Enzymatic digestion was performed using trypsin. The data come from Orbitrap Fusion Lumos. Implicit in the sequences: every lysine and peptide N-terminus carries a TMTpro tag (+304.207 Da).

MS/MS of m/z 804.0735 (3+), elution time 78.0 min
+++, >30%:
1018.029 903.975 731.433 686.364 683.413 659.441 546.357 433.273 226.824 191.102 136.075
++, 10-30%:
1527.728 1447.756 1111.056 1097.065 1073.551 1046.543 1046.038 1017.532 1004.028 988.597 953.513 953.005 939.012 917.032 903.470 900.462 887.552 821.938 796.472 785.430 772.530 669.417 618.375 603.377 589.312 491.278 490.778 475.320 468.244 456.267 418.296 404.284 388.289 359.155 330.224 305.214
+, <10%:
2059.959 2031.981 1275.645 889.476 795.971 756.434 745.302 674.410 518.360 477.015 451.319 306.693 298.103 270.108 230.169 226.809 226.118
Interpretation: QILLDTYYGRDYVEGETA (0.99)
PTMs: only the fixed ones
Theoretical neutral mass: 2409.2025 Da
Error: -1.6 ppm
Matched intensity: 44%
Bond coverage: 12 of 17
Neutral mass: 2409.199 Da
Cleavage: one end was not made by the enzyme
Order not fixed by the main ion series: Y7-D11, T17-A18
Peak annotations: 136.075 (imm Y), 191.102 (y_2), 305.214 (intact tag), 359.155 (y_4-H2O), 433.273 (b_1), 518.360 (a_2), 546.357 (b_2), 659.441 (b_3), 772.530 (b_4), 821.938 (b_11^2+), 887.552 (b_5), 903.470 (b_12^2+), 903.975 (b_12^2+ 13C), 953.005 (b_13^2+), 953.513 (b_13^2+ 13C), 988.597 (b_6), 1017.532 (b_14^2+), 1018.029 (b_14^2+ 13C), 1046.038 (b_15^2+), 1046.543 (b_15^2+ 13C)